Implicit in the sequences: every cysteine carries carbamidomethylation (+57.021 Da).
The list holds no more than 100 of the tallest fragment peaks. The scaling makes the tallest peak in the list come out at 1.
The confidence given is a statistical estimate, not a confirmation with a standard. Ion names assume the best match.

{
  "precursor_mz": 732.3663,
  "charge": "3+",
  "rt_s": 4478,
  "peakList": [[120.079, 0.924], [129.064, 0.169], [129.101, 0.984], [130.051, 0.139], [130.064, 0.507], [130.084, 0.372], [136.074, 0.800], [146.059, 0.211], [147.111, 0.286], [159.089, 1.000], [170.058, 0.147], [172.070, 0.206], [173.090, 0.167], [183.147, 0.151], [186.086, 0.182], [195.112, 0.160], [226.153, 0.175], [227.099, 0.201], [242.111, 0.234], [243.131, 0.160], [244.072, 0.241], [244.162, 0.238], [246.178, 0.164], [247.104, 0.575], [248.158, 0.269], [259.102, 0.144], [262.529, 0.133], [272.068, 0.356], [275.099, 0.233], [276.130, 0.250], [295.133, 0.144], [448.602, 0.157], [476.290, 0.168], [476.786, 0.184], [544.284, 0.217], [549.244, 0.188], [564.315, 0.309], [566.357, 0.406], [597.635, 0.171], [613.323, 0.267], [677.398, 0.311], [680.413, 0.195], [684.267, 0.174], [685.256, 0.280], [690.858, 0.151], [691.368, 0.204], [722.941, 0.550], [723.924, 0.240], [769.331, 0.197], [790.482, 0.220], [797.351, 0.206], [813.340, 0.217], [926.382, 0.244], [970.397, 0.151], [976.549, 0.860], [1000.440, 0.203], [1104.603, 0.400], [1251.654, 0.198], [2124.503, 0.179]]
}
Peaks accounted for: 147.111 y(1), 564.315 y(4), 677.398 y(5), 790.482 y(6), 976.549 y(8), 1104.603 y(9), 1251.654 y(10), 690.858 y(11) 2+, 129.101 y(1)-H2O, 130.084 y(1)-NH3, 544.284 y(9)-NH3 2+, 272.068 b(2)-NH3, 684.267 b(6)-H2O, 685.256 b(6)-NH3, 797.351 b(7)-H2O, 926.382 b(8)-H2O, 120.079 imm F
Peptide call: QCLENGIEFQGELLNFRK 90%
Modified residues: only the fixed ones
Elemental formula: C96H151N27O30S
Theoretical neutral mass: 2194.0841 Da
Error: -3.2 ppm
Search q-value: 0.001

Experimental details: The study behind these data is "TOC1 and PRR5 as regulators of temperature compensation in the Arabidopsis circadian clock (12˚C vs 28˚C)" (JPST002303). Taxonomy: Arabidopsis thaliana. The peptides come from proteins digested with trypsin. Spectra were recorded on Orbitrap Exploris 480 using HCD fragmentation.